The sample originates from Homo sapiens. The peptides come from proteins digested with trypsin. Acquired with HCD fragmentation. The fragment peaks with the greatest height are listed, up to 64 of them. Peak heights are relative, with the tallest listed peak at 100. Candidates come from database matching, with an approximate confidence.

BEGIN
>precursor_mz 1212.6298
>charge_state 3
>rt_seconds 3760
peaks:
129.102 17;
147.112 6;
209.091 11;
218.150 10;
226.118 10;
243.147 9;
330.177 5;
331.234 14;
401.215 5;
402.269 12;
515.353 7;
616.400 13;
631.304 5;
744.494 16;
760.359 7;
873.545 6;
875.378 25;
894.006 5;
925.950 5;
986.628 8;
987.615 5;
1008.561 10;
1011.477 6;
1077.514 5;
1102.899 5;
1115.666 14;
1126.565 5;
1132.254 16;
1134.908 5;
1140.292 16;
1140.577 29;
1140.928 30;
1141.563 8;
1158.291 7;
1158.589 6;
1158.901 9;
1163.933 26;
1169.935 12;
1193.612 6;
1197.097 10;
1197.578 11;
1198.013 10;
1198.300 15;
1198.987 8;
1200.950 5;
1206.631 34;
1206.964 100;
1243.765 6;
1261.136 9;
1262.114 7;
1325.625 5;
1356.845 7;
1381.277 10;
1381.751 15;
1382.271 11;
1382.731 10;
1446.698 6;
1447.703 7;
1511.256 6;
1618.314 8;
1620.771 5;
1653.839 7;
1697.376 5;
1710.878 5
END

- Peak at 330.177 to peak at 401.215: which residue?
  The gap is 71.038, which matches alanine (A), residue mass 71.037.

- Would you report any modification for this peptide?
  None.

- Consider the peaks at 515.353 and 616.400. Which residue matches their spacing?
  The residue matching the gap of 101.047 is threonine (T), residue mass 101.048.

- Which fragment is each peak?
  147.112 (y1) | 218.150 (y2) | 331.234 (y3) | 402.269 (y4) | 515.353 (y5) | 616.400 (y6) | 744.494 (y7) | 873.545 (y8) | 986.628 (y9) | 1115.666 (y10) | 1243.765 (y11) | 1356.845 (y12) | 894.006 (y16++) | 1008.561 (y18++) | 1381.277 (y24++) | 1618.314 (y28++) | 1653.839 (y29++) | 1697.376 (y30++) | 243.147 (b2) | 330.177 (b3) | 401.215 (b4) | 631.304 (b6) | 760.359 (b7) | 875.378 (b8) | 1620.771 (b14) | 1261.136 (b22++) | 1325.625 (b23++) | 1446.698 (b25++) | 129.102 (y1-H2O) | 226.118 (b2-NH3) | 1206.631 (parent-H2O+++) | 1206.964 (parent-NH3+++)

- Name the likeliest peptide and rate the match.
  NKSATEEDTIRMMITQGNMQLKELEKTLALAK
Estimated confidence: 0.99